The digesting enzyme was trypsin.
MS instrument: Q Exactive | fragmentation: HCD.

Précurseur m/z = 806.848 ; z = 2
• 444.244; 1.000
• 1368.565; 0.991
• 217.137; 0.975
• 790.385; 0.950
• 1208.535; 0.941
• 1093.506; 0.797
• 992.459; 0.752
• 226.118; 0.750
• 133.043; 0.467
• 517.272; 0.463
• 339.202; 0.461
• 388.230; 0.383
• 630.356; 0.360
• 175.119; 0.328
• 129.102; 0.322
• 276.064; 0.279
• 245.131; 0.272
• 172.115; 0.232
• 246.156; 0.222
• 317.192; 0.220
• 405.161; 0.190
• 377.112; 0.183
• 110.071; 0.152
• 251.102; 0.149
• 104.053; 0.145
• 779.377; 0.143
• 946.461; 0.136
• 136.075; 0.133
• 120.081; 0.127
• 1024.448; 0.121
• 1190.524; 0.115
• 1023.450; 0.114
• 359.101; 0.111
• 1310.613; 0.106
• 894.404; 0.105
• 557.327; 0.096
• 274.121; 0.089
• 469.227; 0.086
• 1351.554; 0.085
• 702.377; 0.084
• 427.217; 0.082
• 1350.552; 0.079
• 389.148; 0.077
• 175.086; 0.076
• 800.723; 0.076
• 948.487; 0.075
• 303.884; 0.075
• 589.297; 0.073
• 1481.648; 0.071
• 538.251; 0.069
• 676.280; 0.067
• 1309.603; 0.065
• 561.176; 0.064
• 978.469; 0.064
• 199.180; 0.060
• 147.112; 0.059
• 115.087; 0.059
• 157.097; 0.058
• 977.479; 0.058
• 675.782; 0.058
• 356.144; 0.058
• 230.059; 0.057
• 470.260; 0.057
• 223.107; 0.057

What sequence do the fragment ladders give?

The precursor m/z of 806.848 at charge 2+ translates to a neutral mass of 1611.681 Da.

From a start of water plus a proton (19.018), the y ions read from the C-terminal end:
y1 175.119: +156.101 = R
y2 246.156: +71.037 = A
y3 317.192: +71.036 = A
y4 388.230: +71.038 = A
y5 517.272: +129.042 = E
y6 630.356: +113.084 = L/I
y7 790.385: +160.029 = C(+57.02)
y? 992.459: +202.074 = possibly A + M, or D + S (order not shown)
y? 1093.506: +101.047 = T
y? 1208.535: +115.029 = D
y? 1368.565: +160.030 = C(+57.02)
y? 1481.648: +113.083 = L/I
From the final y ion to the full peptide (MH+): 131.04 = M

Reading the b ions from the N-terminus, with a proton (1.007) as the start:
b2 245.131: +244.124 = possibly F + P, or L/I + M (order not shown)
b3 405.161: +160.030 = C(+57.02)

Sequence with mass gaps: MLC[Carbamidomethyl]DT[202.074 Da]C[Carbamidomethyl]LEAAAR. Read L as L or I.

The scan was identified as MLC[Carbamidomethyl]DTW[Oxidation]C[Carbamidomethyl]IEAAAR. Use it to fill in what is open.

The gap of 202.074 is W[Oxidation], calculated 202.074.
Total: 1611.684 Da calculated, 1611.681 Da from the precursor.

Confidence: probable
Assignments:
immonium M: 104.053
immonium C(cam): 133.043
y1: 175.119
a2: 217.137
b2: 245.131
y2: 246.156
int LC[Carbamidomethyl]: 274.121
int C[Carbamidomethyl]D: 276.064
y3: 317.192
int C[Carbamidomethyl]DT-H2O: 359.101
int C[Carbamidomethyl]DT: 377.112
y4: 388.230
int LC[Carbamidomethyl]D: 389.148
b3: 405.161
y5: 517.272
y9-H2O++: 538.251
y6: 630.356
y11-H2O++: 675.782
y11-H2O++ isotope: 676.280
y7: 790.385
y8: 992.459
y9: 1093.506
y10-H2O: 1190.524
y10: 1208.535
y11-H2O: 1350.552
y11-H2O isotope: 1351.554
y11: 1368.565
y12: 1481.648